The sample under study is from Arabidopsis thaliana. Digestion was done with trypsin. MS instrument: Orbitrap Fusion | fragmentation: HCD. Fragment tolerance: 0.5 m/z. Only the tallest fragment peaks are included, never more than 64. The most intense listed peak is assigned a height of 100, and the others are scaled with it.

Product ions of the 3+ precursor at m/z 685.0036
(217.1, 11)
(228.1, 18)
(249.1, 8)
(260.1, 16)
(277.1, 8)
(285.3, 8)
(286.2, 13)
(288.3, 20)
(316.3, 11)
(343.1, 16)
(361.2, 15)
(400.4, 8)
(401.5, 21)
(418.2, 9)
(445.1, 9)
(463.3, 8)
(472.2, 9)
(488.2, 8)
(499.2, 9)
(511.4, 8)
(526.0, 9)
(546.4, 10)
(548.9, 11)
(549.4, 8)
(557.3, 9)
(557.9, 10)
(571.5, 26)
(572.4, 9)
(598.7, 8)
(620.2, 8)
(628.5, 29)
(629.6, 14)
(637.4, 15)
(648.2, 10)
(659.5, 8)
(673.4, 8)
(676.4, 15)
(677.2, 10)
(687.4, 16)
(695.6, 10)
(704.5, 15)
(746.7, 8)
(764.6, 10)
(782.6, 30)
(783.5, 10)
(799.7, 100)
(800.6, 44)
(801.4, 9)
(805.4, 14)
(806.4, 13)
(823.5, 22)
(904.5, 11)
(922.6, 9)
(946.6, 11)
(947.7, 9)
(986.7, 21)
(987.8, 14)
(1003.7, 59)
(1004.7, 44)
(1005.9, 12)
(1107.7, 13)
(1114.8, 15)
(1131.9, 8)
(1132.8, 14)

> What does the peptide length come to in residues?
It contains 20 residues.

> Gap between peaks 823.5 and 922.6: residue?
The peaks are 99.1 apart, matching valine (V) with residue mass 99.1.

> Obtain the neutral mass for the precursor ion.
2051.989 Da, which is the difference m/z − 1.00728 multiplied by 3.

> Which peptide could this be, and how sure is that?
SGDTFEGEVQGFNGGGLLIR
Confidence: high, 99%

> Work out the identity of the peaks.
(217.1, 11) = unknown
(228.1, 18) = unknown
(249.1, 8) = unknown
(260.1, 16) = b3
(277.1, 8) = unknown
(285.3, 8) = unknown
(286.2, 13) = unknown
(288.3, 20) = y2
(316.3, 11) = unknown
(343.1, 16) = unknown
(361.2, 15) = b4
(400.4, 8) = y8^2+
(401.5, 21) = y3
(418.2, 9) = unknown
(445.1, 9) = unknown
(463.3, 8) = unknown
(472.2, 9) = unknown
(488.2, 8) = unknown
(499.2, 9) = unknown
(511.4, 8) = unknown
(526.0, 9) = b10^2+
(546.4, 10) = unknown
(548.9, 11) = unknown
(549.4, 8) = unknown
(557.3, 9) = unknown
(557.9, 10) = unknown
(571.5, 26) = y5
(572.4, 9) = y5 13C
(598.7, 8) = unknown
(620.2, 8) = unknown
(628.5, 29) = y6
(629.6, 14) = y6 13C
(637.4, 15) = b6
(648.2, 10) = unknown
(659.5, 8) = unknown
(673.4, 8) = unknown
(676.4, 15) = unknown
(677.2, 10) = unknown
(687.4, 16) = unknown
(695.6, 10) = unknown
(704.5, 15) = b14-H2O^2+
(746.7, 8) = unknown
(764.6, 10) = unknown
(782.6, 30) = y8-NH3
(783.5, 10) = y8-NH3 13C
(799.7, 100) = y8
(800.6, 44) = y8 13C
(801.4, 9) = unknown
(805.4, 14) = b8-H2O
(806.4, 13) = unknown
(823.5, 22) = b8
(904.5, 11) = b9-H2O
(922.6, 9) = b9
(946.6, 11) = y9
(947.7, 9) = unknown
(986.7, 21) = unknown
(987.8, 14) = unknown
(1003.7, 59) = y10
(1004.7, 44) = y10 13C
(1005.9, 12) = unknown
(1107.7, 13) = b11
(1114.8, 15) = unknown
(1131.9, 8) = y11
(1132.8, 14) = unknown

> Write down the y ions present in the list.
y2, y3, y5, y6, y8, y9, y10 and y11.

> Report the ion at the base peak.
Identity of m/z 799.7: y8 - the last 8 residues (NGGGLLIR), charge 1+.

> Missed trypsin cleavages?
Missed sites: 0.